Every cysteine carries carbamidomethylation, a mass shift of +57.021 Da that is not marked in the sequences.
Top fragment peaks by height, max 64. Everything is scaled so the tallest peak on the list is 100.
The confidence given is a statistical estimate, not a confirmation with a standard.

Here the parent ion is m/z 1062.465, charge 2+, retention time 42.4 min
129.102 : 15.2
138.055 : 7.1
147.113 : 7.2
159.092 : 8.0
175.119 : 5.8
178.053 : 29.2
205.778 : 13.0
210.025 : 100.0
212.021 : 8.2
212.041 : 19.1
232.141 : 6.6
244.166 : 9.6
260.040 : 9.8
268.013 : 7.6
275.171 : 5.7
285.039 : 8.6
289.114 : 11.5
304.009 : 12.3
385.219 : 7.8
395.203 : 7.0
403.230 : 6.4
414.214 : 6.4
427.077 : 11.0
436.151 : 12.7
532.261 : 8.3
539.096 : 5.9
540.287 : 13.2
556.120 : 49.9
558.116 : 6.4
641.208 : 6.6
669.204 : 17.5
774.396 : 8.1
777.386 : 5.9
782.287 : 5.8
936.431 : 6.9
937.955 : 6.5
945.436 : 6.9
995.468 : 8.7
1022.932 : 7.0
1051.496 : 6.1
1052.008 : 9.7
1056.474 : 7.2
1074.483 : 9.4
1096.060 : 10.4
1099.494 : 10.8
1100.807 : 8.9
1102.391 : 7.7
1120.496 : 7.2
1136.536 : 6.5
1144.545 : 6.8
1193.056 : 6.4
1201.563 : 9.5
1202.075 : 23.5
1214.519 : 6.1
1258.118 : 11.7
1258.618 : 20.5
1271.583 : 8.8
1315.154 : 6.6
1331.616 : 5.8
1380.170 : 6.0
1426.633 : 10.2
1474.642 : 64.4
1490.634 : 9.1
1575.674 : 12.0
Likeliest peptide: SSNM(ox)LTPYDYSSVMHYGR
Estimated probability: 99%
Calculated mass: 2122.9088 Da; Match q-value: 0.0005; Source protein: Astacin-like metalloendopeptidase (ASTL, Q6HA08)
Peak assignments: 175.12 [y1] | 232.14 [y2] | 289.11 [b3] | 395.20 [y3] | 436.15 [b4] | 532.26 [y4] | 936.43 [y8] | 1099.49 [y9] | 1214.52 [y10] | 1474.64 [y12] | 1575.67 [y13]

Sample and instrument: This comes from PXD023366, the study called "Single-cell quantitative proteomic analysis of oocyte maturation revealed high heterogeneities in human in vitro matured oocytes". Sample: Homo sapiens. Digestion protease: trypsin. Acquired on Q Exactive HF with HCD.